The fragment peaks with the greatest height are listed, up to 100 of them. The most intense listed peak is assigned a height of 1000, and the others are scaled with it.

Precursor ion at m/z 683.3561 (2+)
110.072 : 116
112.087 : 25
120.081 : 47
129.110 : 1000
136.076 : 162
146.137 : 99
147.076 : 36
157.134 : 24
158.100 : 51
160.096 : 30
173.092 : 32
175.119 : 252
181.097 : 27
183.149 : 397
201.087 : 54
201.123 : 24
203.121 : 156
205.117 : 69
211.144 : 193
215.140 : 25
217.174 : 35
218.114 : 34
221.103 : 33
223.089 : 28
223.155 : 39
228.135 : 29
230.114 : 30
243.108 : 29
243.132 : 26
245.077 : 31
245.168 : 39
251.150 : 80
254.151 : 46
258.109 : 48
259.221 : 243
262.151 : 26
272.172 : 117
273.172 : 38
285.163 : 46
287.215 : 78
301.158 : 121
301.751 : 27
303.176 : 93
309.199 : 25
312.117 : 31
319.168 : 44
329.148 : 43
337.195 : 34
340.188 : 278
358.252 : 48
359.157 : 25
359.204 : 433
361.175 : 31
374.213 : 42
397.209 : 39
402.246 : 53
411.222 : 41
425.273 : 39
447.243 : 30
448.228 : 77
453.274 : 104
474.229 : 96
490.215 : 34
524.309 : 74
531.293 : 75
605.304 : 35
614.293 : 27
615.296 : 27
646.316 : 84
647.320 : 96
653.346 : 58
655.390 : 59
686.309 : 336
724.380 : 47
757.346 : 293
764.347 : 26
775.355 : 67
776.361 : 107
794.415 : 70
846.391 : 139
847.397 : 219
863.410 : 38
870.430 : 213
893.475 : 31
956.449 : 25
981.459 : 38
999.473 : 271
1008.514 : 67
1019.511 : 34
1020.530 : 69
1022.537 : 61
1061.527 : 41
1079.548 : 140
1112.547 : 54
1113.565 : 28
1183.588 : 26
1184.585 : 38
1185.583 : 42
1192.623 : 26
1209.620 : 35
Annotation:
- y1, 175.119
- y2, 262.151
- y3, 359.204
- y4, 474.229
- y6, 686.309
- y7, 757.346
- y8, 870.430
- y9, 999.473
- y10, 1112.547
- y11, 1209.620
- y11^2, 605.304
- b3, 254.151
- y9-18, 981.459
- internal PIE, 340.188
- internal IAPD, 397.209
- internal EIAP, 411.222
- internal PIEI, 453.274
- internal PIEIA, 524.309
- imm R-17, 112.087
Candidate sequences: {"GVPIEIAPDDPSR": "99%"}
Mods: none; Elemental formula: C59H96N16O21; Monoisotopic mass: 1364.6936 Da; Explained intensity: 31%; Bonds covered: 10 of 12; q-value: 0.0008; Organism: Homo sapiens; Neutral mass: 1364.698 Da; Termini: one end was not made by the enzyme

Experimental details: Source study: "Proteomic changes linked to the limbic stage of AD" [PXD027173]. Organism: Homo sapiens. The digestion used trypsin. The fragmentation method was HCD, and the measurements were made on Q Exactive HF.